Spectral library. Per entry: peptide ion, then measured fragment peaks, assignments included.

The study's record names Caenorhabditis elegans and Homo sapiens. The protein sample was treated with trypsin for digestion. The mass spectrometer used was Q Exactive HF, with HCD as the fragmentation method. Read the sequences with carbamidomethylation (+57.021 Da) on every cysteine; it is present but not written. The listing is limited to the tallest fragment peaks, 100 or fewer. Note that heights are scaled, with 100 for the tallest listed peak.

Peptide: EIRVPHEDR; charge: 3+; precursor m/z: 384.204
84.045(27) (Imm-E-H2O), 84.081(21), 86.097(74) (Imm-L/I), 100.076(5), 101.071(12), 102.055(29) (a1),
104.107(7), 110.072(100) (Imm-H), 110.080(5), 112.087(21) (Imm-R-NH3), 113.071(6), 115.087(17),
116.071(9), 117.066(8), 120.081(23), 128.071(7), 128.107(6), 129.066(11),
129.103(35), 130.087(23), 136.076(17), 143.081(6), 143.118(19), 144.066(5),
145.097(7), 147.113(22), 155.081(25), 157.096(5), 158.093(13) (y1-NH3), 166.062(6),
169.097(5), 171.113(14), 173.093(7), 173.129(8), 175.120(88) (y1), 183.113(6),
184.074(5), 185.165(5), 187.144(5), 191.116(7) (b3-H2O++), 197.129(33) (int(VP)), 200.140(5),
201.123(10), 204.135(10), 207.124(13) (int(PH-CO)), 211.156(13), 215.139(25) (a2), 216.135(6),
225.124(6) (b2-H2O), 226.155(6), 226.653(17), 227.138(19), 235.119(11) (int(PH)), 249.656(5) (b4++),
253.167(7), 254.151(7), 255.135(25), 258.145(6), 270.194(6) (int(IR)), 273.120(7) (y2-NH3),
278.627(16) (y4++), 284.185(5), 288.192(7), 290.146(49) (y2), 298.183(7) (b5++), 320.682(6),
325.672(8), 327.155(23) (y5++), 340.158(6), 341.191(10) (y8+++), 342.157(6), 343.709(50),
352.715(29), 357.708(8) (b6-H2O++), 358.149(5), 358.518(15), 364.197(6), 372.196(8),
378.201(52) (precursor-H2O+++), 381.225(43) (b3-H2O), 382.222(6), 399.235(39) (b3), 400.232(5), 401.177(18) (y3-H2O),
402.169(5) (y3-NH3), 419.189(94) (y3), 446.225(18) (y7-NH3++), 452.301(19), 454.741(18) (y7++), 470.312(17) (a4),
480.296(41) (b4-H2O), 481.289(8), 498.305(45) (b4), 503.295(14), 511.281(13) (y8++), 556.246(48) (y4),
577.350(5) (b5-H2O), 596.330(7), 653.303(18) (y5), 671.316(6)
ID confidence: near certain, 99%